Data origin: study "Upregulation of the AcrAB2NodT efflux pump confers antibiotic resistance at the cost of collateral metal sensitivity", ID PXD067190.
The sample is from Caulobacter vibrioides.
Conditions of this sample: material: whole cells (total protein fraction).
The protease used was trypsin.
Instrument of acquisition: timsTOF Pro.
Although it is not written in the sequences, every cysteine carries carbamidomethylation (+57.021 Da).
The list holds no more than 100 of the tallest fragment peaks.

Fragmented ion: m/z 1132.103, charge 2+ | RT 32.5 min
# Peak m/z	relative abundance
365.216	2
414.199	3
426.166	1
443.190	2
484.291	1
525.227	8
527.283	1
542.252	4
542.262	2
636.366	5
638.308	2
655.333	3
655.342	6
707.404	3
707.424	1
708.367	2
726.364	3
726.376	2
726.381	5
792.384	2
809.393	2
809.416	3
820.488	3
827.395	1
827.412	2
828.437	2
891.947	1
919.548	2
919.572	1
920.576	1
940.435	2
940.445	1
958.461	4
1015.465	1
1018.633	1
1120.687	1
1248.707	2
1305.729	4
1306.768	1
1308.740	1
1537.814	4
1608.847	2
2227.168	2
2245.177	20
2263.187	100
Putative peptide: QADGAVLATMGETVVLATAVFAK (99%)
Modifications: none
Elemental formula: C100H167N25O32S
Protein match: Polyribonucleotide nucleotidyltransferase (pnp, Q9AC32)
Observed mass: 2262.191 Da
Labelled peaks:
* 365.216 = y3
* 426.166 = b5-17
* 443.190 = b5
* 525.227 = b6-17
* 542.252 = b6
* 636.366 = y6
* 638.308 = b7-17
* 655.342 = b7
* 707.404 = y7
* 708.367 = b8-18
* 726.376 = b8
* 809.416 = b9-18
* 820.488 = y8
* 827.412 = b9
* 919.572 = y9
* 920.576 = y9 isotope
* 940.445 = b10-18
* 958.461 = b10
* 1015.465 = b11
* 1018.633 = y10
* 1248.707 = y12
* 1305.729 = y13
* 1537.814 = y15
* 1608.847 = y16
* 2263.187 = precursor